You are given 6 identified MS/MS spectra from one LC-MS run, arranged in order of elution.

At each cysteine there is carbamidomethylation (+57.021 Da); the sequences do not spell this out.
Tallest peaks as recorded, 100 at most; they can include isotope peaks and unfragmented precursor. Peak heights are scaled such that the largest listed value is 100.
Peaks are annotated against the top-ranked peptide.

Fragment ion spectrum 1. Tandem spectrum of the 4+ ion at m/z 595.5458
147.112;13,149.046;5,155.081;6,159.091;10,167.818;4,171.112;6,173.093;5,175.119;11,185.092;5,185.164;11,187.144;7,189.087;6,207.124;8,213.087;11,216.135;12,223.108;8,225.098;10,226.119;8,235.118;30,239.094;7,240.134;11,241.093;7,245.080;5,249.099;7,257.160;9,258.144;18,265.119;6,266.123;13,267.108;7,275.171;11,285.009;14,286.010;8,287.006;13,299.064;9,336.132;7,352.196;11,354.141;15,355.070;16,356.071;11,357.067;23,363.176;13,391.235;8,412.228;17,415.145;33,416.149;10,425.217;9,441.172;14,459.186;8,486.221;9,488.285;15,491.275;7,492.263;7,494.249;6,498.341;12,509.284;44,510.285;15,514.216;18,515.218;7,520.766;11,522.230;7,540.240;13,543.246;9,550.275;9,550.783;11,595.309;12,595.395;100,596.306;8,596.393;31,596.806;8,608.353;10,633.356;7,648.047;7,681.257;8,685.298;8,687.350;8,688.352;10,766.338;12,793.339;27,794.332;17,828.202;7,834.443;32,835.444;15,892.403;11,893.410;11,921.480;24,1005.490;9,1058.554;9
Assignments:
ion	m/z
y1+ +K	147.112
y2+ +Q	275.171
y3+ +H	412.228
y4+ +P	509.284
y5+ +V	608.353
y7+ +PE	834.443
y8+ +S	921.480
y9+ +H	1058.554
y12++ +VSE	687.350
b7+	793.339
b8+ +V	892.403
b9+ +I	1005.490
y2-H2O+	257.160
y2-NH3+	258.144
y4-H2O+	491.275
y4-NH3+	492.263
y9-H2O++	520.766
b9-H2O++	494.249
a2+	223.108
int SEH-H2O	336.132
int SEH	354.141
int PHQ	363.176
int PDSD	415.145
int SEHS	441.172
int PDSDV	514.216
int PDSD iso1	416.149
y4+ iso1	510.285
int PDSDV iso1	515.218
y7+ iso1	835.444
b8+ iso1	893.410
Proposed peptide: YSKPDSDVIVSEHSPEVPHQK isolated at M+1
Estimated confidence: 0.99
Backbone bonds with an ion: 11 of 20
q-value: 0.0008
Order not shown by the fragments: Y1-D7, V10-E12, P15-E16

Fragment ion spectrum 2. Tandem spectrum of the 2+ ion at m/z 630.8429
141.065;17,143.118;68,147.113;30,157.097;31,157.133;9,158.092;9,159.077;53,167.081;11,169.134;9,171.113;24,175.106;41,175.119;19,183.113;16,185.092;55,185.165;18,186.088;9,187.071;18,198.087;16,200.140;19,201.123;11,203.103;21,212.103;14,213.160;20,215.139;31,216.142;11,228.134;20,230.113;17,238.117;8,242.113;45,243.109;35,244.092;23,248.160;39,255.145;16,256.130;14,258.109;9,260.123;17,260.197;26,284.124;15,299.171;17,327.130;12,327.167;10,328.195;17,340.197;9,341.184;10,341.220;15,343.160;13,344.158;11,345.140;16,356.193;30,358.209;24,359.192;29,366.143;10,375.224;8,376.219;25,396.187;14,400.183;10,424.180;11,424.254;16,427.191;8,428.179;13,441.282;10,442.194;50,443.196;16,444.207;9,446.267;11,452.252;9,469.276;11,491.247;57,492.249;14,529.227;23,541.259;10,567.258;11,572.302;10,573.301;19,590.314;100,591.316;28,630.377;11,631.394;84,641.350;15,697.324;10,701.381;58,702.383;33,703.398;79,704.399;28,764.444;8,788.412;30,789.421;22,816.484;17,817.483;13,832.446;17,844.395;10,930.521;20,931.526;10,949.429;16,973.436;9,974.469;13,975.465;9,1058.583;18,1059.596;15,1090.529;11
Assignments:
ion	m/z
y1+ +K	147.113
y2+ +T	248.160
y3+ +Q	376.219
y4+ +D	491.247
y5+ +V	590.314
y6+ +I	703.398
y7+ +L	816.484
y8+ +N	930.521
y10+ +GA	1058.583
b2+ +TT	203.103
b3+ +G	260.123
y3-H2O+	358.209
y3-NH3+	359.192
y5-H2O+	572.302
b2-H2O+	185.092
b3-H2O+	242.113
b5-H2O+	427.191
b5-NH3+	428.179
b6-NH3+	541.259
a2+	175.106
int TGA-H2O	212.103
int TGA	230.113
int GAN	243.109
int ANL	299.171
int DQT-H2O	327.130
int NLI	341.220
int VDQ	343.160
int TGAN	344.158
int DQT	345.140
int GANL	356.193
int VDQT	444.207
y4+ iso1	492.249
y5+ iso1	591.316
y6+ iso1	704.399
y7+ iso1	817.483
y8+ iso1	931.526
Proposed peptide: TTGANLIVDQTK
Estimated confidence: 0.99
Backbone bonds with an ion: 10 of 11
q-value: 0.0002
Cleavage: one end was not made by the enzyme
Order not shown by the fragments: none

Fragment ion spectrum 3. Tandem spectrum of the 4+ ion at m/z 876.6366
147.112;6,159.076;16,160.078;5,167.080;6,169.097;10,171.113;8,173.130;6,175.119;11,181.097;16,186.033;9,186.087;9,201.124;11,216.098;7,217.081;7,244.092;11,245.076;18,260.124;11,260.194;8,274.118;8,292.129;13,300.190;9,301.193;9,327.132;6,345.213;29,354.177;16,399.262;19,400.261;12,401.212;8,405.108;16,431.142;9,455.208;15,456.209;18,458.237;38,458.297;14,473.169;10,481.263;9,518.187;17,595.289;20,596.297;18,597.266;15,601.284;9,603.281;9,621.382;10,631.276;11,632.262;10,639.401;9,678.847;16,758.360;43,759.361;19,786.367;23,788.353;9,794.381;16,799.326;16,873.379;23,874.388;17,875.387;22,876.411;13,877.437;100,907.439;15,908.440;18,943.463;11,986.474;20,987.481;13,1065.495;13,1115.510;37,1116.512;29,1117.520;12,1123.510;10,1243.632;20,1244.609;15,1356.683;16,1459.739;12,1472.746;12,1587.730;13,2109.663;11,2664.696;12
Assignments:
ion	m/z
y1+ +R	175.119
y3+ +PE	401.212
y4+ +G	458.237
y5+ +H	595.289
y6+ +Y	758.360
y7+ +D	873.379
y8+ +I	986.474
y9+ +E	1115.510
y11+ +LK	1356.683
y11++	678.847
y15++	907.439
b2+ +TG	159.076
b3+ +T	260.124
int PAGQ	354.177
int DEAD	431.142
int PAGQQD	597.266
b2+ iso1	160.078
y5+ iso1	596.297
y6+ iso1	759.361
y7+ iso1	874.388
y7+ iso2	875.387
y8+ iso1	987.481
y9+ iso1	1116.512
y9+ iso2	1117.520
Proposed peptide: TGTPAGQQDSDEADEDANLDDLKEIDYHGPER isolated at M+2
Estimated confidence: 0.90
Backbone bonds with an ion: 12 of 31
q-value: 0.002
Order not shown by the fragments: T1-G2, P4-A17, N18-D21, L22-K23, P30-E31

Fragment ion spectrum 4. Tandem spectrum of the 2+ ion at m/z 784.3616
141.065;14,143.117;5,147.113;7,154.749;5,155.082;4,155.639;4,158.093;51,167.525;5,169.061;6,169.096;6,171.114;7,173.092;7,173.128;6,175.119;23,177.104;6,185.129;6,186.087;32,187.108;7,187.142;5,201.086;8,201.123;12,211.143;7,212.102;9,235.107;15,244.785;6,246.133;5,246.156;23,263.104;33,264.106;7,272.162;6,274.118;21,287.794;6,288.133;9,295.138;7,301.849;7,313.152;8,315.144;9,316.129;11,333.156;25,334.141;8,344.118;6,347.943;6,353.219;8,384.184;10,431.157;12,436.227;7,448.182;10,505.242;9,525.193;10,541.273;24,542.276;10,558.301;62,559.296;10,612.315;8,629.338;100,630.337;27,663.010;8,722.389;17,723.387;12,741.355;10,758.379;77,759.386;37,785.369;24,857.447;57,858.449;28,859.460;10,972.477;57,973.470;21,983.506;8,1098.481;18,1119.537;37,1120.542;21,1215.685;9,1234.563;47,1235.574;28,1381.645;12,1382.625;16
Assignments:
ion	m/z
y1+ +R	175.119
y2+ +A	246.156
y5+ +PNT	558.301
y6+ +A	629.338
y7+ +E	758.379
y8+ +V	857.447
y9+ +D	972.477
y10+ +F	1119.537
y11+ +D	1234.563
y12+ +F	1381.645
b2+ +NA	186.087
b3+ +F	333.156
b4+ +D	448.182
y5-NH3+	541.273
y6-NH3+	612.315
y7-NH3+	741.355
b2-NH3+	169.061
b3-H2O+	315.144
b3-NH3+	316.129
b4-NH3+	431.157
a2+	158.093
int TA-H2O	155.082
int AP	169.096
int TA	173.092
int EA	201.086
int PN	212.102
int FD-CO	235.107
int FD	263.104
int PNT-H2O	295.138
int PNT	313.152
int AFD	334.141
int APNT	384.184
int FD iso1	264.106
y5-NH3+ iso1	542.276
y6+ iso1	630.337
y7+ iso1	759.386
y8+ iso1	858.449
y8+ iso2	859.460
y10+ iso1	1120.542
y11+ iso1	1235.574
Proposed peptide: NAFDFDVEAPNTAR isolated at M+1
Estimated confidence: 0.99
Backbone bonds with an ion: 10 of 13
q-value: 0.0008
Order not shown by the fragments: N1-A2, P10-T12

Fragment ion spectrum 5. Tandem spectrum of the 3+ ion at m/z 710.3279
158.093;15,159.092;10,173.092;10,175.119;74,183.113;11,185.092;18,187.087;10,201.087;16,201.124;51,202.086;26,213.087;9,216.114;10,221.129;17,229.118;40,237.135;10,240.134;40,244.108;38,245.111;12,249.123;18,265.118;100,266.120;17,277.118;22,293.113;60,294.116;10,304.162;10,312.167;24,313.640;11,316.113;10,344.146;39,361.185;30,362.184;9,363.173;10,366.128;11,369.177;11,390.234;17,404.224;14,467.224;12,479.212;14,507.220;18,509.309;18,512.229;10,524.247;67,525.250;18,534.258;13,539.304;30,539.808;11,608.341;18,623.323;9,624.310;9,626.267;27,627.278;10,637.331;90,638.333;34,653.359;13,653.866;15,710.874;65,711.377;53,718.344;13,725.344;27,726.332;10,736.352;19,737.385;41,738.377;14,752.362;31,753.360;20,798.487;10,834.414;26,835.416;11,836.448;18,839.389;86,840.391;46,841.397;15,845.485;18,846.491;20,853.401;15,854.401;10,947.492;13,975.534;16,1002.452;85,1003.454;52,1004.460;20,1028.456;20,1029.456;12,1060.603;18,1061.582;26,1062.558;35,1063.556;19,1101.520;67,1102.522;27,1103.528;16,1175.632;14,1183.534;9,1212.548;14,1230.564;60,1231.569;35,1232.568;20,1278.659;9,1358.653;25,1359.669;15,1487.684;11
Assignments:
ion	m/z
y1+ +R	175.119
y2+ +E	304.162
y3+ +G	361.185
y4+ +Y	524.247
y5+ +L	637.331
y6+ +D	752.362
y7+ +S	839.389
y8+ +Y	1002.452
y9+ +V	1101.520
y10+ +E	1230.564
y11+ +K	1358.653
b2+ +YE	293.113
b8+	1028.456
y1-NH3+	158.093
y4-NH3+	507.220
y10-H2O+	1212.548
a2+	265.118
int EV-CO	201.124
int TF-CO	221.129
int EV	229.118
int TF	249.123
int FE	277.118
int YSD	366.128
int ETTF	479.212
int FEKE	534.258
a2+ iso1	266.120
b2+ iso1	294.116
y3+ iso1	362.184
y4+ iso1	525.250
y5+ iso1	638.333
y6+ iso1	753.360
y7+ iso1	840.391
y7+ iso2	841.397
y8+ iso1	1003.454
y8+ iso2	1004.460
b8+ iso1	1029.456
y9+ iso1	1102.522
y9+ iso2	1103.528
y10+ iso1	1231.569
y10+ iso2	1232.568
Proposed peptide: YETTFEKEVYSDLYGER
Estimated confidence: 0.99
Backbone bonds with an ion: 12 of 16
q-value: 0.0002
Cleavage: one end was not made by the enzyme
Order not shown by the fragments: Y1-E2, T3-E6

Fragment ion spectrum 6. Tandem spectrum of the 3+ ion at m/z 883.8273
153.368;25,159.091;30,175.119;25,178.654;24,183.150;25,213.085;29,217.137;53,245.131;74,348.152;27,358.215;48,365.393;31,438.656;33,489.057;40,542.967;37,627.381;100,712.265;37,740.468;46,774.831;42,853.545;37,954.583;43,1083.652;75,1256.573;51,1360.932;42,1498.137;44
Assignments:
ion	m/z
y1+ +R	175.119
y5+	627.381
y6+ +L	740.468
y7+ +L	853.545
y8+ +T	954.583
y9+ +E	1083.652
b2+ +ML	245.131
b3+ +L	358.215
a2+	217.137
imm W	159.091
Proposed peptide: MLLVQAGKPVDDWIETLLPLLER
Estimated confidence: 0.90
Backbone bonds with an ion: 8 of 22
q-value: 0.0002
Cleavage: one end was not made by the enzyme
Order not shown by the fragments: M1-L2, V4-I14, P19-E22

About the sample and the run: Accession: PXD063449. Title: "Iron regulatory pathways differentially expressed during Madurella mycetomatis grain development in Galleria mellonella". The origin of the sample is Madurella mycetomatis. Sample conditions: strain: MM55; material: mycelia; treatment: iron limitation; time: 7 days; medium: iron-deplete yeast nitrogen base with glucose and glutamine, pH 6.5; extract: SDS lysate, FASP tryptic digest. Digestion enzyme: trypsin. Spectra were acquired by HCD fragmentation; the instrument was Q Exactive.